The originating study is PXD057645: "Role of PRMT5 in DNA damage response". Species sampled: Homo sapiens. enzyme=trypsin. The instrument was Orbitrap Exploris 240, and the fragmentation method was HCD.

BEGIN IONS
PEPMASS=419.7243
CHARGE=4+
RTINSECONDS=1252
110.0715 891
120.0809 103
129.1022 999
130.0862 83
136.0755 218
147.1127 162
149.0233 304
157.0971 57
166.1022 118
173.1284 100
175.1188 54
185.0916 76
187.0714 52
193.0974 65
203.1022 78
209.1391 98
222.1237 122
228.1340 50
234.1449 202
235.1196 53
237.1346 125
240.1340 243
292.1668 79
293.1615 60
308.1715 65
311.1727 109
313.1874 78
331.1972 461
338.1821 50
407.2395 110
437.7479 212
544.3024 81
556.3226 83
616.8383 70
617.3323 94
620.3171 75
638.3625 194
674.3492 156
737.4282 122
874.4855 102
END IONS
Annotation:
* 147.1127 = y(1)
* 234.1449 = y(2)
* 331.1972 = y(3)
* 166.1022 = y(3)++
* 638.3625 = y(6)
* 737.4282 = y(7)
* 874.4855 = y(8)
* 437.7479 = y(8)++
* 292.1668 = y(8)+++
* 616.8383 = y(12)++
* 674.3492 = y(13)++
* 129.1022 = y(1)-H2O
* 130.0862 = y(1)-NH3
* 313.1874 = y(3)-H2O
* 157.0971 = y(3)-H2O++
* 240.1340 = b(2)-H2O
* 311.1727 = b(3)-H2O
* 185.0916 = int PS
* 187.0714 = int AN(+0.98)
* 203.1022 = int TT
* 209.1391 = int VH-CO
* 235.1196 = int HP
* 237.1346 = int VH
* 308.1715 = int GIH
* 338.1821 = int TVH
* 407.2395 = int HVGI
* 110.0715 = imm H
Matches:
- EKAN(+0.98)GTTVHVGIHPSK [90%]
PTMs: deamidation on N4; Mass error: -0.5 ppm; Intensity explained: 78%; Bonds covered: 8 of 15; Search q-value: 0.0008